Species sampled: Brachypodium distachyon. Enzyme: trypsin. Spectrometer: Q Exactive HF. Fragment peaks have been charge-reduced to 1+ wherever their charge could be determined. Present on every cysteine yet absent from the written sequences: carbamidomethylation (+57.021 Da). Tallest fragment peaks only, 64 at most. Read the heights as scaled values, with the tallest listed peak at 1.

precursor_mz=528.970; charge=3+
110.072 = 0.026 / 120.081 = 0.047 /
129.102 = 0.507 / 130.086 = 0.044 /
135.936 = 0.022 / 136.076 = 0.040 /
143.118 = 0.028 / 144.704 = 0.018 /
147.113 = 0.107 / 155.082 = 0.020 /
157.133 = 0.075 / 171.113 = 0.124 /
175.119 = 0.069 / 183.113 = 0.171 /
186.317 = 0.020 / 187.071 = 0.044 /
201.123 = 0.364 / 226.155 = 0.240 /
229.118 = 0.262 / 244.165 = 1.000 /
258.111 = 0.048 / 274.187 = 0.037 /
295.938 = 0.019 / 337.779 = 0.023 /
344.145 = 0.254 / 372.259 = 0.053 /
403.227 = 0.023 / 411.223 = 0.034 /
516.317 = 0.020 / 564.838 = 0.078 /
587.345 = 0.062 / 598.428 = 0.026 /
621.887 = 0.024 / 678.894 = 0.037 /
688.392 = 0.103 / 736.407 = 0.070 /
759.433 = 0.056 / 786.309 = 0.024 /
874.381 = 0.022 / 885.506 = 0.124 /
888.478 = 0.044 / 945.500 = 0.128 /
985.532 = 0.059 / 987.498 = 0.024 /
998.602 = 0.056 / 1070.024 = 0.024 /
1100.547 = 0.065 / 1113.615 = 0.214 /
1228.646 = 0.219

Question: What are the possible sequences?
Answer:
- LDDITGRTDLLKPK - 99%

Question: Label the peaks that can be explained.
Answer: y1-H2O 129.102, y1-NH3 130.086, y1 147.113, a2 201.123, y2-H2O 226.155, b2 229.118, y2 244.165, b3 344.145, y3 372.259, y10 2+ 564.838, y5 598.428, y12 2+ 678.894, y13 2+ 736.407, b10 1100.547

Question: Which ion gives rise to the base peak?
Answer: That peak, m/z 244.165, is y2: the last 2 residues (PK), charge 1+.

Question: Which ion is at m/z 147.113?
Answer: The signal at m/z 147.113 is annotated y1: the last residue (K), charge 1+.

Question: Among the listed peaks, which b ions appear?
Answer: b2, b3 and b10.

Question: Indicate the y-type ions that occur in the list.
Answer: y1, y2, y3, y5, y10, y12 and y13.